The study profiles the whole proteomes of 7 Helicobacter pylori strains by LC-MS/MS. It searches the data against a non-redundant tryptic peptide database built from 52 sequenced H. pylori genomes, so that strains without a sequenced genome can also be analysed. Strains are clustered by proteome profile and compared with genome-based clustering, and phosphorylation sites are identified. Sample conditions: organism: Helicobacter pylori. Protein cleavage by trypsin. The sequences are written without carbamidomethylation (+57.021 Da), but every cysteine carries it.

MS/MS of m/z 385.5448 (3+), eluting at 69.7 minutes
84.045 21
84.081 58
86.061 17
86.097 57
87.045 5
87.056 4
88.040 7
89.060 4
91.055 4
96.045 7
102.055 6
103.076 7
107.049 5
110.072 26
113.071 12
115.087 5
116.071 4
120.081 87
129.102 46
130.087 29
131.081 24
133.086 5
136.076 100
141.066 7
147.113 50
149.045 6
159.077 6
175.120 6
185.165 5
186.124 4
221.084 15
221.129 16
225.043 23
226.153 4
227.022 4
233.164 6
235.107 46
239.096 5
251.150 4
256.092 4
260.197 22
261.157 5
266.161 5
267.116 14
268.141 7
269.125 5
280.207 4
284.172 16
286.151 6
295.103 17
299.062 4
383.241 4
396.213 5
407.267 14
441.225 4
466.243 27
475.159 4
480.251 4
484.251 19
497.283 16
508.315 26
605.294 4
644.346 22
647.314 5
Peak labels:
* 136.076 = imm. Y
* 120.081 = imm. F
* 84.081 = imm. K-NH3
* 86.097 = imm. L/I
* 147.113 = y1
* 129.102 = y1-H2O
* 130.087 = y1-NH3
* 466.243 = b4-H2O
* 508.315 = y4
* 260.197 = y2
* 84.045 = imm. E-H2O
* 484.251 = b4
* 407.267 = y3
* 268.141 = b2-H2O
* 102.055 = a1
* 286.151 = b2
* 647.314 = b5
* 269.125 = b2-NH3
Interpretation: ERPTYTFLK
Chance of being right: 99%
PTMs: none
Elemental formula: C54H83N13O15
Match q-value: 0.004
Organism: Helicobacter pylori
Observed mass: 1153.613 Da
Order not shown by the fragments: E1-R2, P3-T4